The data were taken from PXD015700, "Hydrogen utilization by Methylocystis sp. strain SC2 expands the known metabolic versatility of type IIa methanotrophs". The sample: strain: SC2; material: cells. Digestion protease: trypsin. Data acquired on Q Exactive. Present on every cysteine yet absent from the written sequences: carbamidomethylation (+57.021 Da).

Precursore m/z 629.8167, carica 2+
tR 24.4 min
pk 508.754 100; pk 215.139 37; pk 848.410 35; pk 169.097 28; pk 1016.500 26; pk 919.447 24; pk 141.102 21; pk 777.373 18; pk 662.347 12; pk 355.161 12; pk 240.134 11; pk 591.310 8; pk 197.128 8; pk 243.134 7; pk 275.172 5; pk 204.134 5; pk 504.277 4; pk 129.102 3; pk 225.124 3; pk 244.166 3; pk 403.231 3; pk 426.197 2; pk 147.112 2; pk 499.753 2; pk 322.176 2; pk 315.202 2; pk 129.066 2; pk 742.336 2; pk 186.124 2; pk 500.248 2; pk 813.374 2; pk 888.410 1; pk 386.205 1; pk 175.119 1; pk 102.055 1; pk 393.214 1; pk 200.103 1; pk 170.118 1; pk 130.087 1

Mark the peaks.
a1 at 102.055, int AG at 129.066, y1-18 at 129.102, y1-17 at 130.087, int PA-28 at 141.102, y1 at 147.112, int PA at 169.097, y2-18 at 186.124, int QA at 200.103, y2 at 204.134, a2 at 215.139, b2-18 at 225.124, int PAA at 240.134, b2 at 243.134, y3 at 275.172, b3-18 at 322.176, int PAAD at 355.161, y4-17 at 386.205, b4-18 at 393.214, y4 at 403.231, int PAADA at 426.197, y11-18^2+ at 499.753, y5 at 504.277, y11^2+ at 508.754, y6 at 591.310, y7 at 662.347, y8 at 777.373, y9 at 848.410, y10 at 919.447, y11 at 1016.500

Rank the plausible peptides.
1. EIPAADASTQAGK: 99%